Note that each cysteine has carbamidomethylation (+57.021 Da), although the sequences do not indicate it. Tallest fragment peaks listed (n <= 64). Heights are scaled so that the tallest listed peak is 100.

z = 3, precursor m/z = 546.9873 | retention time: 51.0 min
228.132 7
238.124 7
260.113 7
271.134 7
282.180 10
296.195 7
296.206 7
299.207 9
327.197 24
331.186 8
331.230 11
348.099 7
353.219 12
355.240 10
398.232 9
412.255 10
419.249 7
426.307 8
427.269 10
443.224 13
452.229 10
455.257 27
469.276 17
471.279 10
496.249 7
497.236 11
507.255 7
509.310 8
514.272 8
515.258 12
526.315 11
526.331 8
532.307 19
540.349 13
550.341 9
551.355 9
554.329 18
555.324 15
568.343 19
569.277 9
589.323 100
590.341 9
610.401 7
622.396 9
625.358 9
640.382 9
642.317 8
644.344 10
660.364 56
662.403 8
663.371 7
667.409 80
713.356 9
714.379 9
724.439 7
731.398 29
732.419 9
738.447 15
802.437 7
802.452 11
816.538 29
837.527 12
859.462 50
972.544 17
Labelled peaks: y3+ at 331.230; y5+ at 532.307; y6+ at 589.323; y7+ at 660.364; y8+ at 731.398; y9+ at 802.437; y10+ at 859.462; y11+ at 972.544; y16+++ at 471.279; b3+ at 228.132; b4+ at 327.197; b7+ at 554.329; b8+ at 667.409; b10+ at 837.527; y8-NH3+ at 714.379; a4+ at 299.207; a7+ at 526.331
Top hit: VGAVVGALLGAAAGSNLAK
Match confidence: very strong
Elemental formula: C72H127N21O22; Calculated mass: 1637.9465 Da; Precursor error: -3.9 ppm; Share of listed intensity explained: 49%; Backbone bonds with an ion: 11 of 18; Order not shown by the fragments: V1-A3, V5-A7, S15-N16, L17-K19

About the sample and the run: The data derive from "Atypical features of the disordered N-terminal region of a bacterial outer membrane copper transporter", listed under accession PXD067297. The sample was taken from Caulobacter vibrioides NA1000. The sample: strain: NA1000; medium: PYE. The sample was digested using trypsin. Instrument | timsTOF Pro.